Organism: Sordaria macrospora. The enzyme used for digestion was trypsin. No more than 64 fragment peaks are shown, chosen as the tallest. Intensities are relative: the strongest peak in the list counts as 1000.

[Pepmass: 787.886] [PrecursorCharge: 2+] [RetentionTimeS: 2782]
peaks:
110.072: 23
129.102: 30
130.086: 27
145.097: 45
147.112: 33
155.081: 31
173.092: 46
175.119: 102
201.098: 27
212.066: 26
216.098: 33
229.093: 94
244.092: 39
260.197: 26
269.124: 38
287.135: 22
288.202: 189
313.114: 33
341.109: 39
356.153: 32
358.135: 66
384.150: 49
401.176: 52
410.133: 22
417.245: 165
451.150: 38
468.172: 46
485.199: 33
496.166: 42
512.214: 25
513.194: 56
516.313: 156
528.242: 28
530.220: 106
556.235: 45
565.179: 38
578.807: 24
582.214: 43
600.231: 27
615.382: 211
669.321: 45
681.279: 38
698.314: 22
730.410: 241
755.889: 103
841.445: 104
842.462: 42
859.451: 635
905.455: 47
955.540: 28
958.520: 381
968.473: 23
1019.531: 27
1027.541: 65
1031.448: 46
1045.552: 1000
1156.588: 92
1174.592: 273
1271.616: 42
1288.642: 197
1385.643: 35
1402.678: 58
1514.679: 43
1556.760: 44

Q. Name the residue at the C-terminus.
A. R, arginine.

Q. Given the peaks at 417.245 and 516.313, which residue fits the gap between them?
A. Difference 99.068, in line with valine (V) (residue mass 99.068).

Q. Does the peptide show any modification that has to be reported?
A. Modifications to report: none.

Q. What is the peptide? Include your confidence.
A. ATNNESVEDVVELR (0.99)

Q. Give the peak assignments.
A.
a2	145.097
b2-H2O	155.081
b2	173.092
y1	175.119
int. NN-CO	201.098
int. TN	216.098
int. NN	229.093
int. NE	244.092
b3-H2O	269.124
b3	287.135
y2	288.202
int. NNE	358.135
b4-NH3	384.150
b4	401.176
y3	417.245
b5-H2O	512.214
b5-NH3	513.194
y4	516.313
b5	530.220
b6-NH3	600.231
y5	615.382
b7-H2O	698.314
y6	730.410
y7-H2O	841.445
y7	859.451
y8	958.520
y9-H2O	1027.541
y9	1045.552
y10-H2O	1156.588
y10	1174.592
y11-NH3	1271.616
y11	1288.642
y12-NH3	1385.643
y12	1402.678